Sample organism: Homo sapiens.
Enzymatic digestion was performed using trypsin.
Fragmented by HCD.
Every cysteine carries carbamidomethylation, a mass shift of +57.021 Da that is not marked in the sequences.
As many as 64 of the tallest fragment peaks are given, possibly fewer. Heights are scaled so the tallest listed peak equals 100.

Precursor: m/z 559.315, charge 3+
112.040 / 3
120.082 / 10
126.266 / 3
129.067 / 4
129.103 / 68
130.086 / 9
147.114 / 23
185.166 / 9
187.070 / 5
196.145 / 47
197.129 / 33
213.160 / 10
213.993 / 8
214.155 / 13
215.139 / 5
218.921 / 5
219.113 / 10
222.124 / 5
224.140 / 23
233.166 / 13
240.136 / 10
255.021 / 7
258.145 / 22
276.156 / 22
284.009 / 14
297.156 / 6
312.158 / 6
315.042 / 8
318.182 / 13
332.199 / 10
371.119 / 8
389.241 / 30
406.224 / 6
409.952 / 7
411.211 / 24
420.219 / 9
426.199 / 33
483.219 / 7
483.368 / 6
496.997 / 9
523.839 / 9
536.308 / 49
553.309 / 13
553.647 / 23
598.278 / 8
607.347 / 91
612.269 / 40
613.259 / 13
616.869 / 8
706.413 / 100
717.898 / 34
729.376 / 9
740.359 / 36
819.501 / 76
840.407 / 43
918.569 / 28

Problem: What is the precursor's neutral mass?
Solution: 1674.923 Da, i.e. (m/z − 1.00728) × 3.

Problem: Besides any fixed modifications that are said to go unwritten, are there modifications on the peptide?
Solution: No, none to report.

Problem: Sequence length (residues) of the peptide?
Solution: A total of 15 residues.

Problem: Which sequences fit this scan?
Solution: QLSDGEKVLVAFLEK
Confidence: 99%

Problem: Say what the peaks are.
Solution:
mz,ion
120.082,imm. F
129.103,y1-18
130.086,y1-17
147.114,y1
185.166,internal VL-28
187.070,internal GE
213.160,internal VL
214.155,a2
219.113,internal AF
224.140,b2-18
258.145,y2-18
276.156,y2
312.158,b3-17
318.182,internal VAF
332.199,internal AFL
389.241,y3
420.219,b8-18(2+)
426.199,b4-18
483.219,b5-18
523.839,y9(2+)
536.308,y4
553.309,precursor-18(3+)
553.647,precursor-18(3+) M+1
607.347,y5
612.269,b6-18
616.869,y11(2+)
706.413,y6
717.898,y13(2+)
740.359,b7-18
819.501,y7
840.407,b8-17
918.569,y8

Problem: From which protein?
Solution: Neuronal acetylcholine receptor subunit beta-3 (CHRNB3, Q05901), residues 380 to 394.